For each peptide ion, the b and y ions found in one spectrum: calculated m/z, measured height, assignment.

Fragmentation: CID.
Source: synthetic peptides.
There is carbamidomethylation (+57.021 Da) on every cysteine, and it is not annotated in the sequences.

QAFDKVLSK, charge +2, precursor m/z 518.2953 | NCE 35
147.113 27 y1+
200.103 141 b2+
234.145 363 y2+
287.700 15 y5++
295.650 7 b5++
345.184 51 b6++
345.213 51 y6++
347.171 496 b3+
347.229 496 y3+
418.747 229 y7++
445.243 425 b8++
446.297 311 y4+
454.266 260 y8++
462.198 448 b4+
574.392 999 y5+
590.293 45 b5+
689.362 365 b6+
689.419 365 y6+
802.446 232 b7+
836.488 800 y7+
889.478 290 b8+
907.525 148 y8+

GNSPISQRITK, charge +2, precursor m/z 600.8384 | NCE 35
172.072 15 b2+
248.160 97 y2+
259.104 60 b3+
323.206 5 y5++
356.156 29 b4+
361.245 32 y3+
420.720 2 b8++
469.241 43 b5+
471.790 999 y8++
477.262 31 b9++
515.306 754 y9++
517.346 131 y4+
527.786 56 b10++
556.273 29 b6+
572.328 56 y10++
645.404 118 y5+
684.331 28 b7+
732.436 382 y6+
840.432 97 b8+
845.520 96 y7+
942.573 358 y8+
953.516 206 b9+
1029.605 42 y9+
1054.564 274 b10+

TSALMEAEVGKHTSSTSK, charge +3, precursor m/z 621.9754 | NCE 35
189.087 29 b2+
234.145 4 y2+
255.132 2 y5++
260.124 59 b3+
305.656 1 y6++
335.193 4 y3+
373.208 59 b4+
374.185 41 y7++
422.225 8 y4+
438.233 13 y8++
466.743 31 y9++
504.249 23 b5+
509.257 27 y5+
516.278 55 y10++
559.282 239 b11++
580.799 27 y11++
610.304 184 y6+
616.318 90 y12++
627.811 1 b12++
633.291 5 b6+
678.335 17 b13++
680.839 310 y13++
704.328 9 b7+
746.359 820 y14++
747.363 154 y7+
765.367 8 b15++
802.901 567 y15++
833.371 11 b8+
838.420 999 y16++
859.407 56 b17++
875.458 9 y8+
881.936 166 y17++
932.439 34 b9+
932.480 34 y9+
989.461 4 b10+
1031.548 6 y10+
1117.556 2 b11+
1160.591 1 y11+
1231.628 1 y12+
1254.615 1 b12+
1360.670 1 y13+
1491.711 1 y14+

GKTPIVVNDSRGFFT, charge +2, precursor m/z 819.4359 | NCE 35
267.134 30 y2+
287.171 82 b3+
348.226 4 b7++
384.224 10 b4+
405.248 2 b8++
414.202 2 y3+
415.196 2 y7++
471.224 4 y4+
472.217 4 y8++
497.308 27 b5+
506.277 4 b10++
571.285 9 y10++
584.328 25 b11++
596.377 59 b6+
612.838 20 b12++
627.325 36 y5+
676.354 251 y12++
686.373 144 b13++
695.445 97 b7+
714.357 479 y6+
726.878 233 y13++
759.907 436 b14++
790.925 20 y14++
809.488 21 b8+
829.384 86 y7+
924.515 314 b9+
943.427 419 y8+
1011.547 10 b10+
1042.495 584 y9+
1141.564 433 y10+
1167.648 31 b11+
1224.670 9 b12+
1254.648 60 y11+
1351.700 999 y12+
1371.738 24 b13+
1452.748 181 y13+
1518.806 1 b14+

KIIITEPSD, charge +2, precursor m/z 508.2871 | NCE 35
221.077 76 y2+
242.186 31 b2+
285.205 3 b5++
318.130 999 y3+
355.270 270 b3+
398.252 7 b7++
441.768 70 b8++
447.172 499 y4+
468.354 748 b4+
548.220 466 y5+
569.402 659 b5+
661.304 370 y6+
698.445 900 b6+
774.388 87 y7+
795.497 19 b7+
882.529 151 b8+
887.472 4 y8+

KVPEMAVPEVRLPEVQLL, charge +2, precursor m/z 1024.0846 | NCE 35
325.223 16 b3+
373.245 12 y3+
454.266 13 b4+
472.313 6 y4+
491.257 3 b9++
585.307 20 b5+
598.356 6 y10++
601.356 7 y5+
656.344 31 b6+
675.384 6 b12++
696.417 11 y12++
698.408 43 y6+
755.412 213 b7+
788.432 74 b14++
797.455 19 y14++
811.492 37 y7+
837.966 58 b15++
852.465 36 b8+
861.977 15 y15++
901.995 125 b16++
910.503 723 y16++
958.537 316 b17++
960.037 80 y17++
967.594 102 y8+
981.507 55 b9+
1066.662 92 y9+
1080.576 26 b10+
1195.704 20 y10+
1236.677 22 b11+
1292.757 999 y11+
1349.761 56 b12+
1391.826 115 y12+
1446.814 10 b13+
1462.863 66 y13+
1575.856 23 b14+
1593.903 32 y14+
1674.925 23 b15+
1722.946 3 y15+
1802.983 2 b16+
1819.999 41 y16+
1919.067 4 y17+

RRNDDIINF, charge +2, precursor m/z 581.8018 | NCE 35
166.086 53 y1+
271.643 428 b4++
280.129 390 y2+
313.210 232 b2+
329.157 992 b5++
385.699 295 b6++
393.213 117 y3+
427.252 111 b3+
442.241 490 b7++
499.262 999 b8++
503.751 66 y8++
506.297 166 y4+
542.279 886 b4+
621.324 125 y5+
657.306 477 b5+
736.351 37 y6+
770.390 53 b6+
850.394 36 y7+
883.474 23 b7+
997.517 123 b8+